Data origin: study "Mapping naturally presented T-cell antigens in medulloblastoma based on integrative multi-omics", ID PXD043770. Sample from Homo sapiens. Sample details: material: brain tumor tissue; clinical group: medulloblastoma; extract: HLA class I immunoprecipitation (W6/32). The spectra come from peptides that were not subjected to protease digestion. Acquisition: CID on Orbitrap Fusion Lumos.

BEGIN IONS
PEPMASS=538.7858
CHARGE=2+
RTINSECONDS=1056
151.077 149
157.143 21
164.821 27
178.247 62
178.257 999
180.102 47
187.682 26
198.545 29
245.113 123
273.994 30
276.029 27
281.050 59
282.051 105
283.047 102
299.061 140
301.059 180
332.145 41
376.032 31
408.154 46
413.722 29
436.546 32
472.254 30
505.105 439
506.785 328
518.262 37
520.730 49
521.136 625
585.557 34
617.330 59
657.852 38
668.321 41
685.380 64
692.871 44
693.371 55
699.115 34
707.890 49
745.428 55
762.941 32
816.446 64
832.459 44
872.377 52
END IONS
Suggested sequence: LM[+15.9949]EKVKSPE [probable, 90%]
Calculated mass: 1075.5583 Da
Taxon: Homo sapiens
Precursor neutral mass: 1075.557 Da
Order not shown by the fragments: L1-M2, E3-K4, P8-E9
Marked peaks: {"506.785": "p-CH4SO(2+)", "245.113": "y2", "816.446": "y7", "617.330": "b5", "745.428": "b6", "832.459": "b7", "332.145": "y3", "518.262": "b4"}